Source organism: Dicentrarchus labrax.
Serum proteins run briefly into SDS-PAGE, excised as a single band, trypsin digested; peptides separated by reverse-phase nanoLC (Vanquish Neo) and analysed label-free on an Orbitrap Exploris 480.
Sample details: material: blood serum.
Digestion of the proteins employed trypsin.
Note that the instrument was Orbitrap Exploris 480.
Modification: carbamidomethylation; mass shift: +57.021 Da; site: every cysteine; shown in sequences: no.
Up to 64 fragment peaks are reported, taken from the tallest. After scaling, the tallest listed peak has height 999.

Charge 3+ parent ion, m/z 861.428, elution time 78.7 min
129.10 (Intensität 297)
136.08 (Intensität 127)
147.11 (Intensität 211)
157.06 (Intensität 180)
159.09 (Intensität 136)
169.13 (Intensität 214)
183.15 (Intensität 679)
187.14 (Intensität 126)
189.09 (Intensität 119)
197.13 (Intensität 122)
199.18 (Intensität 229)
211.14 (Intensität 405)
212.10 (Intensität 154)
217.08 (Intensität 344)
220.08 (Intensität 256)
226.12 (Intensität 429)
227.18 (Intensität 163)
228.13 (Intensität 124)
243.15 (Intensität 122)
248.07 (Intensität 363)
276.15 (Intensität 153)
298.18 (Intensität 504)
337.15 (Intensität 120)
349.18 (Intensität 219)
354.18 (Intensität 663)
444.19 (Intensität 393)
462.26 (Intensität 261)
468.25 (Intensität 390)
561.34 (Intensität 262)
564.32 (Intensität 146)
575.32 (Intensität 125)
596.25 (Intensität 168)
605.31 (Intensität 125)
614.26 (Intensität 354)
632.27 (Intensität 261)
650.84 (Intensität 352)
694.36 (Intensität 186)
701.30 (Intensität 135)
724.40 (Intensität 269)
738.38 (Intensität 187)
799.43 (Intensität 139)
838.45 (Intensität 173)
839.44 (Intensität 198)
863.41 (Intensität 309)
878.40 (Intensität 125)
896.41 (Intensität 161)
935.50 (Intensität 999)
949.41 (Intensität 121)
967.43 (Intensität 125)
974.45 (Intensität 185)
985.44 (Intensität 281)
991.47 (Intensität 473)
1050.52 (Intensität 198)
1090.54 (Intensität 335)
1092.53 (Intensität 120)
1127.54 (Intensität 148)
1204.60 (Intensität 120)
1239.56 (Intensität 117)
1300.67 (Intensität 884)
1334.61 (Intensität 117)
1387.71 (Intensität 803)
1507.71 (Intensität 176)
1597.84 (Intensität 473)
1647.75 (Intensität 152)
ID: CSPVSTPQQPISPLVQCQLWEK
Match confidence: confident, 99%
Could also be: -
PTMs: only the fixed ones
Chemical formula: C113H180N30O35S2
Theoretical neutral mass: 2581.2669 Da
Cleavages seen: 12 of 21
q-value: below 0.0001
Protein: Complement component C7 (c7a, A0A8C4FDD5)
Residues the ladder does not order: C1-S2, P3-V4, S5-T6, P7-Q9, P10-I11, P13-L14, C17-Q18, L19-W20
Annotated peaks:
y1-H2O: 129.10
y1: 147.11
W immonium: 159.09
a2: 220.08
b2: 248.07
y2: 276.15
PIS internal: 298.18
PQQ internal: 354.18
b4: 444.19
PQQPI internal: 564.32
y4: 575.32
b6-H2O: 614.26
b6: 632.27
y10²⁺: 650.84
y11²⁺: 694.36
y13²⁺: 799.43
y6: 863.41
b9-H2O: 967.43
y7-NH3: 974.45
b9: 985.44
y7: 991.47
y8: 1090.54
y10: 1300.67
y11: 1387.71
y13: 1597.84
Another precursor seems to contribute: TDLNFENLKGGDDLDPNYVLSSR (3+), giving b2 217.08, y3 349.18, y5 561.34, y6 724.40, y7 838.45, y8 935.50, y9 1050.52, y14 1507.71, b15 1647.75